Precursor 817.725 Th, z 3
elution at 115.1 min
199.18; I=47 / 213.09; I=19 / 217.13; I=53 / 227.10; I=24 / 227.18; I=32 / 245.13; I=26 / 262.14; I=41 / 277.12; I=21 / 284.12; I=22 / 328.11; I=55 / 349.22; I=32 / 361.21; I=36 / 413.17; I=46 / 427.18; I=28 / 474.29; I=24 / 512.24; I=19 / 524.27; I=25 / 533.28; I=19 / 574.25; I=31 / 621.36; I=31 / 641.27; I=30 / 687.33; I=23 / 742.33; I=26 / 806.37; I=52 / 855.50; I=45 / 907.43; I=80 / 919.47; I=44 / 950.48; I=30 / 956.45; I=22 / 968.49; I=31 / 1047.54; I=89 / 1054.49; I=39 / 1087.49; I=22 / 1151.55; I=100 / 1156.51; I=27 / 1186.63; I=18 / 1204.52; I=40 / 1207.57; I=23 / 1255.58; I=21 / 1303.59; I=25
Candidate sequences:
1. LITPEGEVEFEC[Carbamidomethyl]PDDVFIVDK (high, 90%)
Modified residues: carbamidomethylation on C12; Elemental formula: C110H167N23O38S; Calculated mass: 2450.1563 Da; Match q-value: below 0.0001; Observed mass: 2450.153 Da; Residues whose order the peaks leave open: T3-E9, F10-E11, D14-V16, D20-K21
Fragment annotation: y2 at 262.14, y3 at 361.21, y4 at 474.29, y5 at 621.36, y8 at 950.48, y9 at 1047.54, y9 2+ at 524.27, y10 at 1207.57, y19 3+ at 742.33, b2 at 227.18, b9 at 968.49, a2 at 199.18, int(PEG) at 284.12, int(PDD) at 328.11, int(PEGE) at 413.17, int(PDDV) at 427.18, int(PDDVF) at 574.25, int(PEGEVE) at 641.27, int(PDDVFI) at 687.33

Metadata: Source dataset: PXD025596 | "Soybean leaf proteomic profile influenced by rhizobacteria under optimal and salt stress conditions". The sample under study is from Glycine max. Recorded for this sample: material: leaf; setting: growth chamber, vermiculite; time: 28 days after planting. The peptides come from proteins digested with trypsin. The experiment used Q Exactive HF as its mass spectrometer.